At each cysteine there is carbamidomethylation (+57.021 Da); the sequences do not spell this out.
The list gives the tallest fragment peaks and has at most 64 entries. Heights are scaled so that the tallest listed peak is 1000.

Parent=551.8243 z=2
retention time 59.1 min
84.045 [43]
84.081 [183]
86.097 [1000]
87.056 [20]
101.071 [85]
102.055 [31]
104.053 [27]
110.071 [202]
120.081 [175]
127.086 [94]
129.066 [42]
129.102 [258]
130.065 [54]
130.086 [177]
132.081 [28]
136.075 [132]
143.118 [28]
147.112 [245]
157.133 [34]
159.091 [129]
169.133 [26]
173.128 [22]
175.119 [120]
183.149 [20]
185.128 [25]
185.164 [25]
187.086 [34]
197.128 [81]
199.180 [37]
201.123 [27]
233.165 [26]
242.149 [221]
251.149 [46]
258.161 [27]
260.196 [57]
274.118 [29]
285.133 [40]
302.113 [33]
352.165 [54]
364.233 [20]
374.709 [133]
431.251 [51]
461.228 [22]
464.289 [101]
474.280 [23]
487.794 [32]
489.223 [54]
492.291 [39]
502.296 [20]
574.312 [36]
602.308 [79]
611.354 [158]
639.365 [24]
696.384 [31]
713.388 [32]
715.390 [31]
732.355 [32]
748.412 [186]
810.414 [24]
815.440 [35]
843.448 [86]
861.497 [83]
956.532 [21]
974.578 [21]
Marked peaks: 147.112 y1 +K, 260.196 y2 +I, 464.289 y4 +GF, 611.354 y5 +F, 748.412 y6 +H, 374.709 y6^2, 861.497 y7 +L, 431.251 y7^2, 974.578 y8 +L, 487.794 y8^2, 129.066 b2 +GA, 242.149 b3 +L, 492.291 b5 +LH, 639.365 b6 +F, 696.384 b7 +G, 843.448 b8 +F, 956.532 b9 +I, 129.102 y1-H2O, 130.086 y1-NH3, 474.280 b5-H2O, 101.071 a2, 157.133 int(AL-CO), 185.128 int(AL), 251.149 int(LH), 285.133 int(HF), 352.165 int(FGF), 364.233 int(LLH), 489.223 int(HFGF), 84.081 imm(K-NH3), 86.097 imm(L/I), 110.071 imm(H), 120.081 imm(F)
Peptide call: GALLHFGFIK, secure, 99%
Monoisotopic mass: 1101.6335 Da; Mass error: +0.5 ppm; Observed mass: 1101.634 Da

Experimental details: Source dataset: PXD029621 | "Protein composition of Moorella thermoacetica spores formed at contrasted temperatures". Species of origin: Moorella thermoacetica ATCC 39073. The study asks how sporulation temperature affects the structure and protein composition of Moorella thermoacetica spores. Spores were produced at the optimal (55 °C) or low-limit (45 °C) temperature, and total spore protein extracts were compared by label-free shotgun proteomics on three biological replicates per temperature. Conditions of this sample: strain: ATCC 39073; material: spores; treatment: sporulation at 55 °C; medium: meat liver agar; extract: total spore protein extract. Digested with trypsin. Spectra from Exactive Plus, fragmentation method HCD.